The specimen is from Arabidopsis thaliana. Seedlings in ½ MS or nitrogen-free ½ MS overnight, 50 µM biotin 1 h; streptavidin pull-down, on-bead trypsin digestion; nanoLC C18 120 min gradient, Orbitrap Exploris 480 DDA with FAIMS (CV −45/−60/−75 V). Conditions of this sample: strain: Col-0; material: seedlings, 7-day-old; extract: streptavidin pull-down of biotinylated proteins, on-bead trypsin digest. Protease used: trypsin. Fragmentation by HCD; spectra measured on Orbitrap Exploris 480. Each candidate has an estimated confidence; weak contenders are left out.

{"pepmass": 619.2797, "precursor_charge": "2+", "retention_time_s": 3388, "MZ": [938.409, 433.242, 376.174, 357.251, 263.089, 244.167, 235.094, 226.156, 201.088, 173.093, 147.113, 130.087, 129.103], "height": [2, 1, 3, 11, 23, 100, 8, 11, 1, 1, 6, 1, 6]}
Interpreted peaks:
147.113  y1 +K
433.242  y4 +TAN
938.409  y8
201.088  b2 +EA
129.103  y1-H2O
130.087  y1-NH3
173.093  a2
Call: EAVDQC(mmts)ITANK - 0.90
Mods: methylthio (MMTS) blocking on C6; Elemental formula: C49H84N14O19S2; Calculated mass: 1236.5479 Da; Backbone bonds with an ion: 4 of 10; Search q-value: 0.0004; Neutral mass: 1236.545 Da; Stretches of unproven order: E1-A2, D4-I7, T8-N10